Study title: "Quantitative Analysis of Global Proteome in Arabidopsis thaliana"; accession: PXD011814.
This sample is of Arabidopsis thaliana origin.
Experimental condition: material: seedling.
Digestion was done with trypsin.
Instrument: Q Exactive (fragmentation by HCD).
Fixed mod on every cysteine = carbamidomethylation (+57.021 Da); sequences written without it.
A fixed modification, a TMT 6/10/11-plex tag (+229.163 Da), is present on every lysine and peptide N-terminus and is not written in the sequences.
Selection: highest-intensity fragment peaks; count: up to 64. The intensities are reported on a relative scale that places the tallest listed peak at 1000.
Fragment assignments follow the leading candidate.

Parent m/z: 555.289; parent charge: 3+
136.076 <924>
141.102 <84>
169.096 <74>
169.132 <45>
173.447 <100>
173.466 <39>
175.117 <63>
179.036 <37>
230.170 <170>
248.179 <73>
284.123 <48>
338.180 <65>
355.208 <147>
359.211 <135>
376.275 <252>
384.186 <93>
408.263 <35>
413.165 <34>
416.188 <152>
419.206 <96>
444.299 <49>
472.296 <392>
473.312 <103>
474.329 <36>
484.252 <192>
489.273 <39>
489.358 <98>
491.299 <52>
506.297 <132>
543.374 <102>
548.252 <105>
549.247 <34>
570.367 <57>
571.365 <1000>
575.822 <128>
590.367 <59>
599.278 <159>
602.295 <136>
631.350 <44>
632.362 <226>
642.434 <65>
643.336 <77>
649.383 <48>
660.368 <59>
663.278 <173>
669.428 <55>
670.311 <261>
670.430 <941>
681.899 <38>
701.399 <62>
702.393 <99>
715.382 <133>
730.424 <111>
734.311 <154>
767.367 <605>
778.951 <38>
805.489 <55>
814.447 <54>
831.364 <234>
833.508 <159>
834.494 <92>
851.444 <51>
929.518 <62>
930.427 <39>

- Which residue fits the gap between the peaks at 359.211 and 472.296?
  The difference is 113.085, which corresponds to leucine or isoleucine (L/I), residue mass 113.084.

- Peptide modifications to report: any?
  Yes, this peptide carries oxidation on M11.

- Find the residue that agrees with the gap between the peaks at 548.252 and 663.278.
  Peak-to-peak difference 115.026; matches aspartate (D), residue mass 115.027.

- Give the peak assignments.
  136.076: immonium Y, 141.102: int(PA-CO), 169.096: int(PA), 175.117: y1, 230.170: tag ion, 284.123: int(PAD), 355.208: y3-CH4SO, 359.211: b1, 384.186: y7-CH4SO^2, 413.165: int(PADE), 416.188: y7^2, 419.206: y3, 444.299: a2, 472.296: b2, 484.252: y4-CH4SO, 543.374: a3, 548.252: y4, 571.365: b3, 599.278: y5-CH4SO, 642.434: a4, 663.278: y5, 670.311: y6-CH4SO, 670.430: b4, 734.311: y6, 767.367: y7-CH4SO, 831.364: y7, 833.508: b5, 930.427: y8-CH4SO

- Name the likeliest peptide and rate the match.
  ELVVYPADEPM(+15.99)R
Confidence: almost certain

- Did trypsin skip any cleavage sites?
  No missed sites.

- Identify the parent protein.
  Inactive GDSL esterase/lipase-like protein 23 (GLL23, Q8W4H8), residues 353 to 364 (shared; other genes: 2).

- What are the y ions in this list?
  y1, y3, y4, y5, y6 and y7.

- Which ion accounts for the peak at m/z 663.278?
  The ion observed at m/z 663.278 is y5. It represents the last 5 residues (DEPMR), charge 1+.